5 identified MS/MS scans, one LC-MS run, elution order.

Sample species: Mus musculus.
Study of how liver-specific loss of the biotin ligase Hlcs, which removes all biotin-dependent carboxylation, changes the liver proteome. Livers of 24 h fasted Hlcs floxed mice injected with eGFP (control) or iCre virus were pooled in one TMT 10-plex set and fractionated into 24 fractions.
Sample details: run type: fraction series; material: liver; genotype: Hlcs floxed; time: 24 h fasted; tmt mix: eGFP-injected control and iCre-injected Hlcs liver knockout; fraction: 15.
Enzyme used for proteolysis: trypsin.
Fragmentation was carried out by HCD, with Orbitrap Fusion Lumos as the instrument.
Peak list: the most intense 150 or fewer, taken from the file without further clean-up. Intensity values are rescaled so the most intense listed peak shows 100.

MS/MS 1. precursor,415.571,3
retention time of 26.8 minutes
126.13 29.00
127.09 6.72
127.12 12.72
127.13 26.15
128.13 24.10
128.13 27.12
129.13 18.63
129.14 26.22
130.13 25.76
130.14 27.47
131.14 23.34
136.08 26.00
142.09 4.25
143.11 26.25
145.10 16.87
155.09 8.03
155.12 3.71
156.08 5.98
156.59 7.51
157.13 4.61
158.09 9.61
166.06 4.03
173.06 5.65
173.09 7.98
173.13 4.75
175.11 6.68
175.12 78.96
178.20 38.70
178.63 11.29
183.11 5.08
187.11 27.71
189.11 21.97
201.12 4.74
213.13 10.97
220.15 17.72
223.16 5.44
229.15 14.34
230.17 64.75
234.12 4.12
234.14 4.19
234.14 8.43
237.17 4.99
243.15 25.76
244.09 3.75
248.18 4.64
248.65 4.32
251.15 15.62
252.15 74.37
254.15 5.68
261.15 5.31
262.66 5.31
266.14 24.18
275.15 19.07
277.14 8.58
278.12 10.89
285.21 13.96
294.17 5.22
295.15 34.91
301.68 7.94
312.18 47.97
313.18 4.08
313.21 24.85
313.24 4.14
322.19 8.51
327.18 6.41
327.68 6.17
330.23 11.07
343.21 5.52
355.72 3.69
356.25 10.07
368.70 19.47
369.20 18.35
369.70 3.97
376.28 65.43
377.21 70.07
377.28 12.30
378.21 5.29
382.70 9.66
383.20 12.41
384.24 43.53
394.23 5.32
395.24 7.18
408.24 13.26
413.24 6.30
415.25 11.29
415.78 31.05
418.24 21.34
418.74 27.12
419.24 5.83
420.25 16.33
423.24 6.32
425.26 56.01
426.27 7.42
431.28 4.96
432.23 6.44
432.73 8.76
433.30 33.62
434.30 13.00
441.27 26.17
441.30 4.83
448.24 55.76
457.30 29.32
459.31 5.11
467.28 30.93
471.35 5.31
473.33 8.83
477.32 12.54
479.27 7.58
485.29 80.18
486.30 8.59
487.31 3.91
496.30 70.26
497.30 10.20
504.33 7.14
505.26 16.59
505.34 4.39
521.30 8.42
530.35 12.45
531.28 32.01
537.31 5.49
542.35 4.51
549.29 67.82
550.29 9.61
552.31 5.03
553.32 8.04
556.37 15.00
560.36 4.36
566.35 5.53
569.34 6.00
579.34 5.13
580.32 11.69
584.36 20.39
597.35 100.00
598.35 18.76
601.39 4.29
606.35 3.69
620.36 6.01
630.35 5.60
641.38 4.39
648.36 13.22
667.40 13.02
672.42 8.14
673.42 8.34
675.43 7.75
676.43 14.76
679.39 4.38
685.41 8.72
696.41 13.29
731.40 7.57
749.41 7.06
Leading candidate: [+229.1629]-M[+15.9949]ATVTALHR, 0.99
Fragment annotation: reporter ion (126.13), reporter ion (127.12), reporter ion (127.13), reporter ion (128.13), reporter ion (128.13), reporter ion (129.13), reporter ion (129.14), reporter ion (130.13), reporter ion (130.14), reporter ion (131.14), y(2)^2+ (156.59), y(1)-NH3 (158.09), y(1) (175.12), y(3)^2+ (213.13), cleaved tag (230.17), y(4)^2+ (248.65), y(2)-H2O (294.17), y(2)-NH3 (295.15), y(2) (312.18), y(2) 13C (313.18), internal ALH (322.19), b(1) (377.21), b(1) 13C (378.21), b(2)-CH4SO (384.24), y(3)-NH3 (408.24), a(2) (420.25), internal TALH (423.24), y(3) (425.26), y(3) 13C (426.27), b(2) (448.24), y(4)-NH3 (479.27), b(3)-CH4SO (485.29), b(3)-CH4SO 13C (486.30), y(4) (496.30), y(4) 13C (497.30), a(3) (521.30), b(3)-H2O (531.28), b(3) (549.29), b(3) 13C (550.29), y(5)-H2O (579.34), y(5)-NH3 (580.32), b(4)-CH4SO (584.36), y(5) (597.35), y(5) 13C (598.35), a(4) (620.36), b(4)-H2O (630.35), b(4) (648.36), y(6)-NH3 (679.39), b(5)-CH4SO (685.41), y(6) (696.41), b(5)-H2O (731.40), b(5) (749.41)

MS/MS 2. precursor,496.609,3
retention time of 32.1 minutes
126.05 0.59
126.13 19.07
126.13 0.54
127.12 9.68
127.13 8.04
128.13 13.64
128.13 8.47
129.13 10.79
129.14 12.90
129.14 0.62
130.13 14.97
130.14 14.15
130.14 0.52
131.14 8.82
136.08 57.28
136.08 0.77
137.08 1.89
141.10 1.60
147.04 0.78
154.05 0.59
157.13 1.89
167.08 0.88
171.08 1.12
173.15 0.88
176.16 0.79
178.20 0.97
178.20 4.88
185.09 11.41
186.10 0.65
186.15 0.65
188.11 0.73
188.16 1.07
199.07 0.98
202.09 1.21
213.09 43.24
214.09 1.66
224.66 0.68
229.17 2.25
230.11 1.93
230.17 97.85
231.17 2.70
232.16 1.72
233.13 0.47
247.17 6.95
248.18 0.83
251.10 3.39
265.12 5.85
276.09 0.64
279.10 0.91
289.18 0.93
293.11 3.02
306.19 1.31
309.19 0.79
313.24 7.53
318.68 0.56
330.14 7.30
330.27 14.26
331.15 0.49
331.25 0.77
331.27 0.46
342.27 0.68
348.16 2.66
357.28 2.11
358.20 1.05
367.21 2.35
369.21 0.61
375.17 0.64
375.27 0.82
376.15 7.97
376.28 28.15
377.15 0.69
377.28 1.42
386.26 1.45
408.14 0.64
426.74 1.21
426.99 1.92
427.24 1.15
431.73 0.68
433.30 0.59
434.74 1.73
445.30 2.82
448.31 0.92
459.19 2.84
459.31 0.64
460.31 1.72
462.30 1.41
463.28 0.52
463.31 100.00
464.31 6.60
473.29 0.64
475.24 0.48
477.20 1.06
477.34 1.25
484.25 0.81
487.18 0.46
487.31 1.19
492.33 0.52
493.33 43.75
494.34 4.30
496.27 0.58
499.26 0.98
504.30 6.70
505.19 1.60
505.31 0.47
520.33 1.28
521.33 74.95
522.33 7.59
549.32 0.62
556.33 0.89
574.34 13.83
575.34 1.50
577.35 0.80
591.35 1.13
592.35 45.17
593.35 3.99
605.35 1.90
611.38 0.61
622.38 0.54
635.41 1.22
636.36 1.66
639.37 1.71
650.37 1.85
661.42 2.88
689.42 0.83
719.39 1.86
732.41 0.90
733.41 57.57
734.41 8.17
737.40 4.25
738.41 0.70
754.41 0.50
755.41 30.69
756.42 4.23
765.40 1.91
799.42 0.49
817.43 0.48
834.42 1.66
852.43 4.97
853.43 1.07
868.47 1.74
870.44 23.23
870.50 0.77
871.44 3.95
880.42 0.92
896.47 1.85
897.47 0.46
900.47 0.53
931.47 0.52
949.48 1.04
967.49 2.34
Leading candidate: K[+229.1629]YPDYESK[+229.1629], 0.85; or [+229.1629]-KYPDYESK[+229.1629], 0.10
Fragment annotation for the leading candidate: reporter ion (126.13), reporter ion (126.13), reporter ion (127.12), reporter ion (127.13), reporter ion (128.13), reporter ion (128.13), reporter ion (129.13), reporter ion (129.14), reporter ion (129.14), reporter ion (130.13), reporter ion (130.14), reporter ion (130.14), reporter ion (131.14), imm. Y (136.08), imm. Y 13C (137.08), internal PD-CO (185.09), internal PD-CO 13C (186.10), internal PD (213.09), internal PD 13C (214.09), cleaved tag (230.17), cleaved tag 13C (231.17), y(2)^2+ (232.16), internal DY-CO (251.10), internal YE-CO (265.12), internal DY (279.10), internal YE (293.11), a(1) (330.27), a(1) 13C (331.27), b(4)-H2O^2+ (358.20), b(4)^2+ (367.21), y(4)-H2O^2+ (369.21), internal YPD (376.15), y(1) (376.28), internal YPD 13C (377.15), y(1) 13C (377.28), internal DYE (408.14), y(2)-H2O (445.30), y(2) (463.31), y(2) 13C (464.31), y(6)-H2O^2+ (475.24), y(6)^2+ (484.25), a(2) (493.33), a(2) 13C (494.34), b(2)-NH3 (504.30), internal PDYE (505.19), b(2)-NH3 13C (505.31), b(2) (521.33), b(2) 13C (522.33), y(3)-H2O (574.34), y(3)-H2O 13C (575.34), y(3) (592.35), y(3) 13C (593.35), b(4) (733.41), b(4) 13C (734.41), y(4)-H2O (737.40), y(4)-H2O 13C (738.41), y(4) (755.41), y(4) 13C (756.42), y(5)-H2O (852.43), y(5)-H2O 13C (853.43), a(5) (868.47), y(5) (870.44), y(5) 13C (871.44), b(5) (896.47), b(5) 13C (897.47), y(6)-H2O (949.48), y(6) (967.49)

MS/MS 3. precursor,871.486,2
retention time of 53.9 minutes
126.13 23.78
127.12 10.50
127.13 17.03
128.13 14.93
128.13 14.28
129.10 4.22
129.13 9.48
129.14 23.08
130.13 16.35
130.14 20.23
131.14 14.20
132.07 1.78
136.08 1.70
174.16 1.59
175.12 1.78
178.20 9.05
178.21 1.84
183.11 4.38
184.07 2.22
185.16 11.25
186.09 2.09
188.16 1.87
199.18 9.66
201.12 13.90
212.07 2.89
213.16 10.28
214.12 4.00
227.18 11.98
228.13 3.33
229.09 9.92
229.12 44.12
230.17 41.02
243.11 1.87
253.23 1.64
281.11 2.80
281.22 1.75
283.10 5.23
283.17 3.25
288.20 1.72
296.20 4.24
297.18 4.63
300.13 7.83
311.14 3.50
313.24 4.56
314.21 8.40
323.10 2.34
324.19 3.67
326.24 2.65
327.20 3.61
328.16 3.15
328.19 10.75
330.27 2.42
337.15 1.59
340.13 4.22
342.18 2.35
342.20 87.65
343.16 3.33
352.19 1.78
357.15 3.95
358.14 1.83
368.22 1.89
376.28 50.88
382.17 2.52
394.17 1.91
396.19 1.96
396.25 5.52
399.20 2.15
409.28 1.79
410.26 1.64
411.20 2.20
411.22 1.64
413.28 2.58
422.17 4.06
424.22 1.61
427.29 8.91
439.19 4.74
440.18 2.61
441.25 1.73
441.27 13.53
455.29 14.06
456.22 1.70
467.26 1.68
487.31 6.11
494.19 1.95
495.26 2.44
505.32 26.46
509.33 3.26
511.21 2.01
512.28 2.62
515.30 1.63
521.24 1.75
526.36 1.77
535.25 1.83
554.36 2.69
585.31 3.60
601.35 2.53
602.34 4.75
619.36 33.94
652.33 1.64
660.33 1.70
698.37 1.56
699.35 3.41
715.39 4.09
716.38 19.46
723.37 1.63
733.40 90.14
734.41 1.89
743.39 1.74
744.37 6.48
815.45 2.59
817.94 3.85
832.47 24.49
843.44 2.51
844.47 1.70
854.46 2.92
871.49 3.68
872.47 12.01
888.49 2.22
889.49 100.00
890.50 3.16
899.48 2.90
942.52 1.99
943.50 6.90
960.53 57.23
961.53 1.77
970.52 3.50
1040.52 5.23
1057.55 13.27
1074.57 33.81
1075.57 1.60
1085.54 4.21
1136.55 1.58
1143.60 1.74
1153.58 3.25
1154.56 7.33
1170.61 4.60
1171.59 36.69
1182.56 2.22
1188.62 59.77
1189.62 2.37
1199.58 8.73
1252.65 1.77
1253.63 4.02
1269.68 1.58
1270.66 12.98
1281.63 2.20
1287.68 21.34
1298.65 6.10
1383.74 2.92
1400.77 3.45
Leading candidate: LDILVNNAGVNNEK[+229.1629], 0.99
Fragment annotation: reporter ion (126.13), reporter ion (127.12), reporter ion (127.13), reporter ion (128.13), reporter ion (128.13), reporter ion (129.13), reporter ion (129.14), reporter ion (130.13), reporter ion (130.14), reporter ion (131.14), internal LV-CO (185.16), internal NA (186.09), internal IL-CO (199.18), a(2) (201.12), internal LV (213.16), internal VN (214.12), internal IL (227.18), internal AGV (228.13), internal NN (229.09), b(2) (229.12), cleaved tag (230.17), internal NAG (243.11), internal NNA (300.13), a(3) (314.21), b(3)-H2O (324.19), internal ILV (326.24), internal LVN (327.20), internal VNN (328.16), internal NNE-H2O (340.13), internal NAGV (342.18), b(3) (342.20), internal NNAG (357.15), internal NNE (358.14), y(1) (376.28), internal VNNA (399.20), a(4) (427.29), internal LVNN (441.25), internal DILV (441.27), b(4) (455.29), y(2)-H2O (487.31), y(2) (505.32), a(5) (526.36), b(5) (554.36), y(3)-H2O (601.35), y(3)-NH3 (602.34), y(3) (619.36), y(4)-H2O (715.39), y(4)-NH3 (716.38), y(4) (733.40), y(4) 13C (734.41), y(5)-NH3 (815.45), y(5) (832.47), p^2+ (871.49), y(6) (889.49), y(6) 13C (890.50), y(7)-H2O (942.52), y(7)-NH3 (943.50), y(7) (960.53), y(7) 13C (961.53), y(8)-NH3 (1057.55), y(8) (1074.57), y(8) 13C (1075.57), y(9)-H2O (1170.61), y(9)-NH3 (1171.59), y(9) (1188.62), y(9) 13C (1189.62), y(10)-H2O (1269.68), y(10)-NH3 (1270.66), y(10) (1287.68), y(11)-NH3 (1383.74), y(11) (1400.77)

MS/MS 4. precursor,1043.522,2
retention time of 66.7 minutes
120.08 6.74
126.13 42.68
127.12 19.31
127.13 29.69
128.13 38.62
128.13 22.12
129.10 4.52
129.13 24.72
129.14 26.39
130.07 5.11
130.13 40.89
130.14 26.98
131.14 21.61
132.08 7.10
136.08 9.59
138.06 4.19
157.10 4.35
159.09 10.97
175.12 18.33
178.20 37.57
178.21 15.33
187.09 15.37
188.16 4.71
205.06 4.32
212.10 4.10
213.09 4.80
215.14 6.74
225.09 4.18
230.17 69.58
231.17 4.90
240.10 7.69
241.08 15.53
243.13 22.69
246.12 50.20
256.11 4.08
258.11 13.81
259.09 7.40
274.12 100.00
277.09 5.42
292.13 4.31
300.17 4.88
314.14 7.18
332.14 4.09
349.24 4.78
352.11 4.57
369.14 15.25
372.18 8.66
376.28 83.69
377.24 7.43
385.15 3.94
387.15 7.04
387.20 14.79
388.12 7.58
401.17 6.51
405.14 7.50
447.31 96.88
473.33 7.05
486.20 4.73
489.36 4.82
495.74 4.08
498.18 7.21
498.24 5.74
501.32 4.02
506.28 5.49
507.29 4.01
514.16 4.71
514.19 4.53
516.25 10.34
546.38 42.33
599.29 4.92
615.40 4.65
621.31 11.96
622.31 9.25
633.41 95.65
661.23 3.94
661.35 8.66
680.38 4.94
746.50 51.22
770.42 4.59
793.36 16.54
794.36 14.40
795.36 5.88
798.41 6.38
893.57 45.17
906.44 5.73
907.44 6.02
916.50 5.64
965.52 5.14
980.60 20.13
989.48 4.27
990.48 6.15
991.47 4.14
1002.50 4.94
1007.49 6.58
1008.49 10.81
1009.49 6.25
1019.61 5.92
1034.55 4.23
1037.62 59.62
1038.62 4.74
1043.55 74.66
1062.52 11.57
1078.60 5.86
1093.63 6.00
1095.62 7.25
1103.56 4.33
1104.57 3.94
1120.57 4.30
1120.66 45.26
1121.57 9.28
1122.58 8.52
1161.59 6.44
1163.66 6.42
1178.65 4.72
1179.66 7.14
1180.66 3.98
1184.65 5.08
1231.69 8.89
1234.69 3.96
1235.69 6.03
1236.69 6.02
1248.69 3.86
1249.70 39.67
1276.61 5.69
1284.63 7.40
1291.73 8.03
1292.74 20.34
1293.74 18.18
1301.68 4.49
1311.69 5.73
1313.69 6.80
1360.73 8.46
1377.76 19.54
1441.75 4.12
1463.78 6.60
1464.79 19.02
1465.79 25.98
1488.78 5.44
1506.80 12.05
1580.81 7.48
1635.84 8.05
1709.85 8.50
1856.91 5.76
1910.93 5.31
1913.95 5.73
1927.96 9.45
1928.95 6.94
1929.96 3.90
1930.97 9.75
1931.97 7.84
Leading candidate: SWIEEQEM[+15.9949]GSFLSVAK[+229.1629], 0.99
Fragment annotation: imm. F (120.08), reporter ion (126.13), reporter ion (127.12), reporter ion (127.13), reporter ion (128.13), reporter ion (128.13), reporter ion (129.13), reporter ion (129.14), reporter ion (130.13), reporter ion (130.14), reporter ion (131.14), imm. W (159.09), internal M[+15.9949]G (205.06), internal IE-CO (215.14), cleaved tag (230.17), cleaved tag 13C (231.17), internal EQ-H2O (240.10), internal EE-H2O (241.08), internal IE (243.13), a(2) (246.12), b(2)-H2O (256.11), internal EQ (258.11), internal EE (259.09), b(2) (274.12), internal EM[+15.9949] (277.09), internal GSF (292.13), internal WI (300.17), internal EEQ-H2O (369.14), internal IEE (372.18), y(1) (376.28), internal EEQ (387.15), b(3) (387.20), internal QEM[+15.9949] (405.14), y(2) (447.31), b(4)-H2O (498.24), b(4) (516.25), y(3) (546.38), y(4)-H2O (615.40), y(4) (633.41), y(5) (746.50), y(6) (893.57), y(7) (980.60), y(8)-H2O (1019.61), y(8) (1037.62), y(8) 13C (1038.62), y(9)-CH4SO (1120.66), y(9) (1184.65), y(10)-CH4SO (1249.70), y(10) (1313.69), y(11)-CH4SO (1377.76), y(11) (1441.75), y(12)-CH4SO (1506.80), y(13)-CH4SO (1635.84)

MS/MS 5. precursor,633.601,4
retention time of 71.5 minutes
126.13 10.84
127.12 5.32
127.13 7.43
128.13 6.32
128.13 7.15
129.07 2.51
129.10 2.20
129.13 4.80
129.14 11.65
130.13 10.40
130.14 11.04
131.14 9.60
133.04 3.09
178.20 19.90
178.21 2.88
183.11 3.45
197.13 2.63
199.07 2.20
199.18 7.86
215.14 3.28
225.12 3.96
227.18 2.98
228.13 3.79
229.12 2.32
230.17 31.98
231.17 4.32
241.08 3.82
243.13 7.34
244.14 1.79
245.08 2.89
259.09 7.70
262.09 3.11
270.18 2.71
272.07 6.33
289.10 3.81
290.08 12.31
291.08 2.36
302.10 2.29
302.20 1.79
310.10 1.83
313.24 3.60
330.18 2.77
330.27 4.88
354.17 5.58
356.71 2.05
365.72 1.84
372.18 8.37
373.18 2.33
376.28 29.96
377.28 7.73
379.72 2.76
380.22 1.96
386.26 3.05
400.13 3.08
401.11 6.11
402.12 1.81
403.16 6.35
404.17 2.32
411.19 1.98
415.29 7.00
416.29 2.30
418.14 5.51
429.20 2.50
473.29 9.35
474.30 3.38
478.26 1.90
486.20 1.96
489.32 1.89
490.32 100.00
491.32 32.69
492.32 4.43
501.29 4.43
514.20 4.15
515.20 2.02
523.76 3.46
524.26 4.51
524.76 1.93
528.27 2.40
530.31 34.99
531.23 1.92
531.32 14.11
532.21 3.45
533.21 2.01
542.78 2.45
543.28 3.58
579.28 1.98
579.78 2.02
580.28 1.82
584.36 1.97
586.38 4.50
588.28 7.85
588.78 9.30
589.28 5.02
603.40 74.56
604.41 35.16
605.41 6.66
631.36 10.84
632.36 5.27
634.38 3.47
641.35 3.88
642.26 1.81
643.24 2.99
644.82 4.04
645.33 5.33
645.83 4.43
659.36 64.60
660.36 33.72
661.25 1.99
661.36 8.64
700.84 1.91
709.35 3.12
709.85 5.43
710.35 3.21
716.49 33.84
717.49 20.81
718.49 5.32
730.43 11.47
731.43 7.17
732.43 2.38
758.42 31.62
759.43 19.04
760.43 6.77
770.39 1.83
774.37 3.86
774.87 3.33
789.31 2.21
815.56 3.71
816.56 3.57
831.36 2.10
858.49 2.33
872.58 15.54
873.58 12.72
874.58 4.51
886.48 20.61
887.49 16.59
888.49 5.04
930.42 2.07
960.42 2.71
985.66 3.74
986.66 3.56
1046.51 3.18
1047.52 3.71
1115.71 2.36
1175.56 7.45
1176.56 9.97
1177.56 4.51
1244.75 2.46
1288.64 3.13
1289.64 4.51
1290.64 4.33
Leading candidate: K[+229.1629]GDEVQC[+57.0215]EIEELGVIINK[+229.1629], 0.98
Fragment annotation: reporter ion (126.13), reporter ion (127.12), reporter ion (127.13), reporter ion (128.13), reporter ion (128.13), reporter ion (129.13), reporter ion (129.14), reporter ion (130.13), reporter ion (130.14), reporter ion (131.14), imm. C(cam) (133.04), internal II-CO (199.18), internal EI-CO (215.14), internal EI-H2O (225.12), internal II (227.18), internal VQ (228.13), internal EV (229.12), cleaved tag (230.17), cleaved tag 13C (231.17), internal EE-H2O (241.08), internal EI (243.13), internal EI 13C (244.14), internal DE (245.08), internal EE (259.09), internal C[+57.0215]E-CO (262.09), internal LGV (270.18), internal C[+57.0215]E-H2O (272.07), internal QC[+57.0215] (289.10), internal C[+57.0215]E (290.08), internal C[+57.0215]E 13C (291.08), internal GDE (302.10), y(3)^2+ (302.20), b(4)^2+ (330.18), a(1) (330.27), internal EIE-H2O (354.17), internal EIE (372.18), internal EIE 13C (373.18), y(1) (376.28), y(1) 13C (377.28), b(5)^2+ (379.72), b(5)^2+ 13C (380.22), internal QC[+57.0215]E-H2O (400.13), internal C[+57.0215]EI (403.16), internal C[+57.0215]EI 13C (404.17), b(2) (415.29), b(2) 13C (416.29), internal QC[+57.0215]E (418.14), internal EELG (429.20), y(2)-NH3 (473.29), y(2)-NH3 13C (474.30), y(2) (490.32), y(2) 13C (491.32), y(2) 13C2 (492.32), b(7)^2+ (523.76), b(7)^2+ 13C (524.26), b(7)^2+ 13C2 (524.76), b(3) (530.31), internal QC[+57.0215]EI (531.23), b(3) 13C (531.32), internal C[+57.0215]EIE (532.21), internal C[+57.0215]EIE 13C (533.21), b(8)-H2O^2+ (579.28), b(8)-H2O^2+ 13C (579.78), b(8)-H2O^2+ 13C2 (580.28), y(3)-NH3 (586.38), b(8)^2+ (588.28), b(8)^2+ 13C (588.78), b(8)^2+ 13C2 (589.28), y(3) (603.40), y(3) 13C (604.41), y(3) 13C2 (605.41), a(4) (631.36), a(4) 13C (632.36), b(4)-H2O (641.35), b(9)^2+ (644.82), b(9)^2+ 13C (645.33), b(9)^2+ 13C2 (645.83), b(4) (659.36), b(4) 13C (660.36), b(4) 13C2 (661.36), b(10)^2+ (709.35), y(4) (716.49), y(4) 13C (717.49), y(4) 13C2 (718.49), a(5) (730.43), a(5) 13C (731.43), a(5) 13C2 (732.43), b(5) (758.42), b(5) 13C (759.43), b(5) 13C2 (760.43), y(5) (815.56), y(5) 13C (816.56), a(6) (858.49), y(6) (872.58), y(6) 13C (873.58), y(6) 13C2 (874.58), b(6) (886.48), b(6) 13C (887.49), b(6) 13C2 (888.49), y(7) (985.66), y(7) 13C (986.66), b(7) (1046.51), b(7) 13C (1047.52), b(8) (1175.56), b(8) 13C (1176.56), b(8) 13C2 (1177.56), b(9) (1288.64), b(9) 13C (1289.64), b(9) 13C2 (1290.64)